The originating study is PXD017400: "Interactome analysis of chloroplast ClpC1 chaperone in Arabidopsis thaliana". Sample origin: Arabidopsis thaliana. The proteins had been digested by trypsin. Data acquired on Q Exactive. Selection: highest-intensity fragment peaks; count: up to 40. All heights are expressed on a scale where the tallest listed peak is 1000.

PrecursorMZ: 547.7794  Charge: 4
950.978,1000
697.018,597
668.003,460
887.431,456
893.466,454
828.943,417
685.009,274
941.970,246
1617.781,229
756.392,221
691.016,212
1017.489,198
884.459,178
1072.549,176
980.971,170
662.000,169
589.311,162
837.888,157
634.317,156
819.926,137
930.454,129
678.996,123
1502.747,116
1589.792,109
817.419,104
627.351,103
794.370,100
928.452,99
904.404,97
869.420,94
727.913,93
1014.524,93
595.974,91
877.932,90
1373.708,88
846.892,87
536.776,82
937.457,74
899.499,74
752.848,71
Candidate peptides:
- VSTDESDRLLK[+57.0215]MEETLHK - 0.75
Measured neutral mass: 2187.088 Da
Peak labels: 536.776 -> y8++; 595.974 -> y14+++; 627.351 -> y5; 634.317 -> y15+++; 668.003 -> y16+++; 697.018 -> y17+++; 727.913 -> y11++; 756.392 -> y6; 828.943 -> y13++; 869.420 -> y7-H2O; 884.459 -> y14-H2O++; 887.431 -> y7; 893.466 -> y14++; 941.970 -> y15-H2O++; 950.978 -> y15++; 1072.549 -> y8